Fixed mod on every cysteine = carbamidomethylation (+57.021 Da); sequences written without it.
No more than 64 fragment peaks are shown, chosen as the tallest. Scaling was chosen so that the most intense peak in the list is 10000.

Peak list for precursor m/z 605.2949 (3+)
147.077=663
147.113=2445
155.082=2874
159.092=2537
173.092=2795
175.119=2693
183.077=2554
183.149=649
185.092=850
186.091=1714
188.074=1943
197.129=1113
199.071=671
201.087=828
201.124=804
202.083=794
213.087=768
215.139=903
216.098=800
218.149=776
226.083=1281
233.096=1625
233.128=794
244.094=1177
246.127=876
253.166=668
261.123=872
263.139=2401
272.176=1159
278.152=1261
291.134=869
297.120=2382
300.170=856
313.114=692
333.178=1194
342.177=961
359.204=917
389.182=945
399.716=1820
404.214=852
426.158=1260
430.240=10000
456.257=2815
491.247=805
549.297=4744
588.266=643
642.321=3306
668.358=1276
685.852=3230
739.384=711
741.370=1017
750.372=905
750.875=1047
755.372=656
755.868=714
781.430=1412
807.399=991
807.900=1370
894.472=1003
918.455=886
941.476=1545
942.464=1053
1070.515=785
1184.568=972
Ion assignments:
* 159.092 = imm(W)
* 173.092 = a2
* 175.119 = y1
* 183.077 = b2-H2O
* 185.092 = internal-PS
* 201.087 = b2
* 213.087 = internal-PD
* 216.098 = internal-NE-CO
* 226.083 = internal-NE-H2O
* 244.094 = internal-NE
* 272.176 = internal-LW-CO
* 297.120 = b3-H2O
* 300.170 = internal-LW
* 342.177 = y3-NH3
* 359.204 = y3
* 399.716 = y7++
* 426.158 = b4-H2O
* 430.240 = y4
* 456.257 = y8++
* 549.297 = y9++
* 642.321 = y6
* 685.852 = y11++
* 741.370 = y12-H2O++
* 750.372 = y12++
* 750.875 = y12++ isotope
* 807.399 = y13++
* 807.900 = y13++ isotope
* 894.472 = y8-NH3
Rank 1: EANECLWIRPDAPSR
Conf.: very strong, 99%
Molecular formula: C77H120N24O25S
Monoisotopic mass: 1812.8577 Da
Mass error: +2.8 ppm
Cleavages seen: 10 of 14
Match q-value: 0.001
Organism: Equus caballus

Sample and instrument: Origin (species): Equus caballus. The study examines systemic proteome changes in early equine pregnancy by comparing blood plasma from pregnant and non-pregnant Thoroughbred mares at day 14 after ovulation. Plasma results were aligned with proteomes of uterine fluid (histotroph) and conceptus yolk sac fluid from 14-day pregnant mares. The sample was digested using trypsin. The peptide ions were fragmented by HCD.